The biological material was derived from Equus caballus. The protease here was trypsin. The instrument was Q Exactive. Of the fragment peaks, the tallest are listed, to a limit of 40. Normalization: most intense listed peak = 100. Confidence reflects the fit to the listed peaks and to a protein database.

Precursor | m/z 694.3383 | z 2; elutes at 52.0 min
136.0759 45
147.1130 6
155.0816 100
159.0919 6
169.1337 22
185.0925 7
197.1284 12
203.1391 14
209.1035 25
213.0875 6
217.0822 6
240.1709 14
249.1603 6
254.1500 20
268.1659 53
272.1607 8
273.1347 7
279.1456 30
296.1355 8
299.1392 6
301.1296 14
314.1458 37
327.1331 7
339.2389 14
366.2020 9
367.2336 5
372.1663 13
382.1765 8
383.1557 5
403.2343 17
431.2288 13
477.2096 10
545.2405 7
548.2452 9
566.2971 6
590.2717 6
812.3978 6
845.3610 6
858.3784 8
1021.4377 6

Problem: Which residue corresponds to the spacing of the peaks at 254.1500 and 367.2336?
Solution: Gap of 113.0836 observed, consistent with residue mass 113.0841 for leucine or isoleucine (L/I).

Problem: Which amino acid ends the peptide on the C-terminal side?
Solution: It is serine (S).

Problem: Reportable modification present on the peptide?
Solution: No, there is none to report.

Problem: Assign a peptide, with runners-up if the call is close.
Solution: VPGLYYFAYHAS (high, 99%)

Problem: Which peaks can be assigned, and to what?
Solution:
immonium Y 136.0759
a2 169.1337
b2 197.1284
b3 254.1500
PGL internal 268.1659
y3-18 296.1355
y3 314.1458
a4 339.2389
b4 367.2336
AYH internal 372.1663
YFA internal 382.1765
PGLY internal 431.2288
y4 477.2096
YYFA internal 545.2405
y5 548.2452
y7 858.3784
y8 1021.4377

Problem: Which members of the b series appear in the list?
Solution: b2, b3 and b4.